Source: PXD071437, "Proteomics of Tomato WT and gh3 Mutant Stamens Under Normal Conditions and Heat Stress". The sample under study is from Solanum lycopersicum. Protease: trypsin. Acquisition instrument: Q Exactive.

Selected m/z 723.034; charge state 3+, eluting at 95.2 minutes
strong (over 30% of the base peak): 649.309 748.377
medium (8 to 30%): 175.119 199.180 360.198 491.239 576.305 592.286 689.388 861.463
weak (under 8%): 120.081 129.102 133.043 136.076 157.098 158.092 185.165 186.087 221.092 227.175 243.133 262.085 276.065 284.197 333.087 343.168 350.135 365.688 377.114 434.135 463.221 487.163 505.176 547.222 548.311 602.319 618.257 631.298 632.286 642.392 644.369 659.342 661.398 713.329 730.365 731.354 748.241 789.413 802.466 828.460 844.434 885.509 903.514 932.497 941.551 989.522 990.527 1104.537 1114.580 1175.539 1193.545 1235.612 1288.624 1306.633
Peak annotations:
175.119  y(1) +R
360.198  y(3) +GQ
491.239  y(4) +M
592.286  y(5) +T
649.309  y(6) +G
748.377  y(7) +V
861.463  y(8) +L
932.497  y(9) +A
989.522  y(10) +G
1104.537  y(11) +D
227.175  b(2) +LL
284.197  b(3) +G
576.305  b(5) +YE
689.388  b(6) +L
802.466  b(7) +L
903.514  b(8) +T
1306.633  b(12)
158.092  y(1)-NH3
343.168  y(3)-NH3
631.298  y(6)-H2O
632.286  y(6)-NH3
730.365  y(7)-H2O
731.354  y(7)-NH3
365.688  y(7)-H2O^2
844.434  y(8)-NH3
885.509  b(8)-H2O
1288.624  b(12)-H2O
199.180  a(2)
548.311  a(5)
129.102  int. VG-CO
157.098  int. VG
186.087  int. GQ
221.092  int. GY
243.133  int. EL
262.085  int. TC(+57.02)
276.065  int. C(+57.02)D
333.087  int. C(+57.02)DG
350.135  int. GYE
377.114  int. TC(+57.02)D
434.135  int. TC(+57.02)DG
463.221  int. LGYE
133.043  imm(C(cam))
136.076  imm(Y)
990.527  y(10)+i
Leading candidate: LLGYELLTC(+57.02)DGALVGTMGQR 99%
Backbone bonds with an ion: 16 of 19; Source protein: Uncharacterized protein (A0A3Q7FP29); Organism: Solanum lycopersicum; Precursor neutral mass: 2166.080 Da